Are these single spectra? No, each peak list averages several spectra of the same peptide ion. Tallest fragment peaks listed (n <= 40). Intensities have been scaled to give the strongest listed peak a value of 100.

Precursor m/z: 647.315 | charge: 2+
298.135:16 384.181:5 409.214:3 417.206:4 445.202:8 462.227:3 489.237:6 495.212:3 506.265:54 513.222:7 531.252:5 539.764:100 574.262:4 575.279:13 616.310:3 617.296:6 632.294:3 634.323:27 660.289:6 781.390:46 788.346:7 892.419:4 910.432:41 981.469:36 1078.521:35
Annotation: [(298.135, "internal-PAE"), (384.181, "b5"), (409.214, "y3"), (445.202, "internal-PAEF"), (489.237, "y4-NH3"), (495.212, "b6-H2O"), (506.265, "y4"), (513.222, "b6"), (531.252, "y9-NH3++"), (539.764, "y9++"), (575.279, "y10++"), (616.310, "y5-H2O"), (617.296, "y5-NH3"), (632.294, "a7"), (634.323, "y5"), (660.289, "b7"), (781.390, "y6"), (788.346, "b8"), (892.419, "y7-H2O"), (910.432, "y7"), (981.469, "y8"), (1078.521, "y9")]
Interpretation: SGAPAEFQPSFR [99%]
Formula: C58H84N16O18

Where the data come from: This sample is of Zea mays origin. The method of fragmentation was CID.